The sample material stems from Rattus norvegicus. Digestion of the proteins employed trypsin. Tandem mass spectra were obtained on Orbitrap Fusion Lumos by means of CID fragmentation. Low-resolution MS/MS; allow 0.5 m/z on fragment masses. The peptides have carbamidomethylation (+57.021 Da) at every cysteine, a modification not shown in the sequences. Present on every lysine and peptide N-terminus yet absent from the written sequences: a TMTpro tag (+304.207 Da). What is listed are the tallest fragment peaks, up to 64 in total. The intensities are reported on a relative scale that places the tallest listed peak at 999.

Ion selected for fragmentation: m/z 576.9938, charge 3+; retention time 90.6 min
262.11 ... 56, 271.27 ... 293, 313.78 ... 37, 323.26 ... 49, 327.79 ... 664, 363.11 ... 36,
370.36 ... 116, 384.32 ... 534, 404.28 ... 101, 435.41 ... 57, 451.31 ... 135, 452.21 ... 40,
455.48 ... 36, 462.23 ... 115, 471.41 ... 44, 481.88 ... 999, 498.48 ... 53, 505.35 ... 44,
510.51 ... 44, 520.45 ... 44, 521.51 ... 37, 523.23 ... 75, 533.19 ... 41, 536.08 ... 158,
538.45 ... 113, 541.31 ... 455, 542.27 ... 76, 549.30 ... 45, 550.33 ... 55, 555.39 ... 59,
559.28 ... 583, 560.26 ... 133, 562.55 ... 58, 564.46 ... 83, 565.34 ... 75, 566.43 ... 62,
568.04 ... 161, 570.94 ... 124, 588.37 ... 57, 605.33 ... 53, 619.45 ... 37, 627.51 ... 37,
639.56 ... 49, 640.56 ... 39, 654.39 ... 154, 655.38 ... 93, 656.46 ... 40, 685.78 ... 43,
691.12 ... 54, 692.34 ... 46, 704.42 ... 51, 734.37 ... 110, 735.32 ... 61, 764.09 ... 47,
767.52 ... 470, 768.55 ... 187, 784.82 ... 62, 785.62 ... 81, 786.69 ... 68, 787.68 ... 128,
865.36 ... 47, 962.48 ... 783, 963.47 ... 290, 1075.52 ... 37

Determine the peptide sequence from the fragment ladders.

Precursor at m/z 576.9938 and 3+, hence neutral mass 1727.960 Da.

y series, C-terminal residue first, counted from water plus a proton (19.018):
y2 262.11: +243.09 = a gap that may be D + Q, or E + N, or G + W, or R + S (this step gives no order)
y3 363.11: +101.00 = T
y5 605.33: +242.22 = a gap that may be E + L/I, or N + Q (this step gives no order)
y6 734.37: +129.04 = E
y7 865.36: +130.99 = M
y8 962.48: +97.12 = P
y9 1075.52: +113.04 = L/I
What remains between the final y ion and the whole peptide (MH+)? 653.45 = a gap that may be W + Y, after taking off the terminal +304.21 (this step gives no order)

From a start of one proton (1.007), the b ions read from the N-terminal end:
b1 404.28: +403.27 = V with the terminal +304.21
b2 541.31: +137.03 = H
b3 654.39: +113.08 = L/I
b4 767.52: +113.13 = L/I

From these steps alone: VHLLPME<gap 242.22>T<gap 243.09>. I and L are not distinguished.

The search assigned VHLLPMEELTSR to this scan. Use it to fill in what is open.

The gap of 242.22 is EL, calculated 242.127.
The gap of 243.09 is SR, calculated 243.133.
The whole peptide comes to 1727.956 Da, against 1727.960 measured.

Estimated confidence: confident, 99%
Interpreted peaks: 262.11 -> y2, 363.11 -> y3, 605.33 -> y5, 734.37 -> y6, 865.36 -> y7, 962.48 -> y8, 481.88 -> y8++, 1075.52 -> y9, 538.45 -> y9++, 404.28 -> b1, 541.31 -> b2, 271.27 -> b2++, 654.39 -> b3, 327.79 -> b3++, 767.52 -> b4, 384.32 -> b4++, 498.48 -> b6++, 627.51 -> b8++, 570.94 -> prec-H2O+++, 542.27 -> b2 iso1, 735.32 -> y6 iso1, 768.55 -> b4 iso1, 963.47 -> y8 iso1